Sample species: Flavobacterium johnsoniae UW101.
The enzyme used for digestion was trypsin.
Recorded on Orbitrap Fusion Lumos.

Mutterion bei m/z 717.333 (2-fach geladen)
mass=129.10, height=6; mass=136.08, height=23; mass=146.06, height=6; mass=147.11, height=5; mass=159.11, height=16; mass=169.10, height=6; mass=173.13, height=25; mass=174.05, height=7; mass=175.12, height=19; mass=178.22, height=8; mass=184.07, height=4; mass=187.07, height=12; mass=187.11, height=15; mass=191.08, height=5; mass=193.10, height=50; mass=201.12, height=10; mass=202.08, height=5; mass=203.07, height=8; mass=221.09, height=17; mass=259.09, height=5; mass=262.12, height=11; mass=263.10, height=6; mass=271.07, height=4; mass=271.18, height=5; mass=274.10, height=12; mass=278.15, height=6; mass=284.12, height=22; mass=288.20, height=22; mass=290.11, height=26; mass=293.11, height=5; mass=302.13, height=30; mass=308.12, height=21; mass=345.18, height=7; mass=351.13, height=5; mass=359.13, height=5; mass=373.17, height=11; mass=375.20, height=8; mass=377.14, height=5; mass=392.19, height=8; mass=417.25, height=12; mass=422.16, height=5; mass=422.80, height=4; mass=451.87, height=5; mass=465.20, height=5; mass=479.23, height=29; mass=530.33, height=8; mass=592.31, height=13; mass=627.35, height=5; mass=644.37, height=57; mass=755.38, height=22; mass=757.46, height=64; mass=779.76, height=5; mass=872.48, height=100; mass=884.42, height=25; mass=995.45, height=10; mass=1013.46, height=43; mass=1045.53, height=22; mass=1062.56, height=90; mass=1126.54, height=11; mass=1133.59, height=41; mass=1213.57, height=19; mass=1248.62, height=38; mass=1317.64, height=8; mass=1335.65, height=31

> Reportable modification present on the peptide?
No, none.

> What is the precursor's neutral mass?
(m/z − 1.00728) × 2 = 1432.651 Da.

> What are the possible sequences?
{"GYSIEEYLSNMK": "99%"}

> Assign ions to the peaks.
y(1)-H2O 129.10
imm(Y) 136.08
y(1) 147.11
a(2) 193.10
b(2) 221.09
y(2) 278.15
b(3)-H2O 290.11
b(3) 308.12
y(3) 392.19
int EEY 422.16
y(4) 479.23
y(5) 592.31
y(6) 755.38
y(7) 884.42
y(8)-H2O 995.45
y(8) 1013.46
y(9) 1126.54
y(10) 1213.57